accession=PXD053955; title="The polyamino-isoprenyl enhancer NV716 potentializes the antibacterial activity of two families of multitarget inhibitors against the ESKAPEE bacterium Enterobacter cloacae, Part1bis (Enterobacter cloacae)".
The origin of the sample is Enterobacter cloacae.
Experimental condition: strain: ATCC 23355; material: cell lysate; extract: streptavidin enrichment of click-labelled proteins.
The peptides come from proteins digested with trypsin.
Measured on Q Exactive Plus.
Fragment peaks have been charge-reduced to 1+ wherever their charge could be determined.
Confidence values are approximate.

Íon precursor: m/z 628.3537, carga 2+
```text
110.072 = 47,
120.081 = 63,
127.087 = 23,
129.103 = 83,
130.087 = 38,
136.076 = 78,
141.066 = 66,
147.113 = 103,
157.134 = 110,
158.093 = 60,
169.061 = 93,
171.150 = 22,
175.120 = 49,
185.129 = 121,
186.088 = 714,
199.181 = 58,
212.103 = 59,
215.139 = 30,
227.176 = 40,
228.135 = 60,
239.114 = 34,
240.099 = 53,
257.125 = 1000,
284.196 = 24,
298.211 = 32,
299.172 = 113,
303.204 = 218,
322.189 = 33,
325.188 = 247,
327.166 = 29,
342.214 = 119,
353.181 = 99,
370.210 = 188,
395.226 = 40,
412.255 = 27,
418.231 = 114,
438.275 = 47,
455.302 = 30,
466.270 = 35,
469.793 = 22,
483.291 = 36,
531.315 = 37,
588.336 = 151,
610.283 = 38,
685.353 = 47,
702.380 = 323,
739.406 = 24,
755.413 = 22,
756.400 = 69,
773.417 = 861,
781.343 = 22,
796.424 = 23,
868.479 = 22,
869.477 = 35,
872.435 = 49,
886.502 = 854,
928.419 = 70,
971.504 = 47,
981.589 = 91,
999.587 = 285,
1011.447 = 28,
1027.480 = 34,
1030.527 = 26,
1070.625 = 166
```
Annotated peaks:
y1 +K	147.113
y3 +GV	303.204
y4 +D	418.231
y5 +L	531.315
y6 +G	588.336
y7 +N	702.380
y8 +A	773.417
y9 +L	886.502
y10 +L	999.587
y11 +A	1070.625
b2 +AN	186.088
b3 +A	257.125
b4 +L	370.210
b5 +L	483.291
y1-H2O	129.103
y1-NH3	130.087
y7-NH3	685.353
y8-H2O	755.413
y9-NH3	869.477
b2-NH3	169.061
b3-H2O	239.114
b3-NH3	240.099
b4-NH3	353.181
b5-NH3	466.270
a2	158.093
a4	342.214
a5	455.302
AL-CO internal	157.134
AL internal	185.129
LL-CO internal	199.181
LL internal	227.176
ALL internal	298.211
NAL internal	299.172
NALL internal	412.255
ID: ANALLANGLDGVK
Estimated confidence: very strong, 99%
Next best: none
Modified residues: none | Chemical formula: C54H94N16O18 | Calculated mass: 1254.6932 Da | Matched intensity: 81% | Backbone bonds with an ion: 10 of 12 | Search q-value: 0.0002 | Taxon: Enterobacter cloacae | Order not fixed by the main ion series: A1-N2, G11-V12